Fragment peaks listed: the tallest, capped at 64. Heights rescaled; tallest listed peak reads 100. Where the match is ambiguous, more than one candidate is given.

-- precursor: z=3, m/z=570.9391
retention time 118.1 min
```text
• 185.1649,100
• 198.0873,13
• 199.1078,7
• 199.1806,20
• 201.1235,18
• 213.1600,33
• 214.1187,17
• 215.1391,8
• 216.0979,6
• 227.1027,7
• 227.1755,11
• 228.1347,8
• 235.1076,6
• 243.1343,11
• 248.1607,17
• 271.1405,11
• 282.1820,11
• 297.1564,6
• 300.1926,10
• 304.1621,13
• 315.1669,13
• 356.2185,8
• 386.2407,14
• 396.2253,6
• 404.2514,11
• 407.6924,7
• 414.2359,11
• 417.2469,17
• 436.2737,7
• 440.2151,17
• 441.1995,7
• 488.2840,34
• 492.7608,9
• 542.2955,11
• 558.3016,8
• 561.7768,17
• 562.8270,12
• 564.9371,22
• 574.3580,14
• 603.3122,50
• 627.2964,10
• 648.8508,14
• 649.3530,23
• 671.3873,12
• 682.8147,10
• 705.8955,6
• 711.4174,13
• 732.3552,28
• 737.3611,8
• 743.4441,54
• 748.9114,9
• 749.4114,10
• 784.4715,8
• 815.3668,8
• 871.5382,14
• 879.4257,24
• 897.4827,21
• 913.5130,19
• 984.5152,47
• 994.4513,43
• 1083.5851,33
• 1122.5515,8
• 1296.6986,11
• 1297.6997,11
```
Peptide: QSIEMKDFEDAIER, probability 0.99
Mods: none
Monoisotopic mass: 1709.7931 Da
Precursor mass error: +1.4 ppm
Backbone bonds with an ion: 10 of 13
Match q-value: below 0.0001
Taxon: Chlorobaculum tepidum
Measured neutral mass: 1709.795 Da
Annotation: 603.3122 = y5, 994.4513 = y8, 488.2840 = y4, 732.3552 = y6, 879.4257 = y7, 564.9371 = parent-H2O^3+, 417.2469 = y3, 440.2151 = y7^2+, 561.7768 = y9^2+, 198.0873 = b2-H2O, 304.1621 = y2, 627.2964 = y10^2+, 682.8147 = y11-H2O^2+, 1122.5515 = y9, 815.3668 = b7-NH3, 441.1995 = b4-NH3, 407.6924 = b7-H2O^2+, 216.0979 = b2
Further peaks fit a co-eluting peptide: VISLGGVVSGEHGIGVTK (3+), giving 213.1600 = b2, 248.1607 = y2, 300.1926 = b3, 404.2514 = y4, 574.3580 = y6, 711.4174 = y7, 897.4827 = y9, 984.5152 = y10, 1083.5851 = y11, 1296.6986 = y14

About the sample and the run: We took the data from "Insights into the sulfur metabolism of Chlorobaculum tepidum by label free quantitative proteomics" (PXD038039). Sample species: Chlorobaculum tepidum TLS. Conditions of this sample: material: whole cell lysate; time: 40 hours post incubation. The peptides come from proteins digested with trypsin. Fragmentation mode: HCD.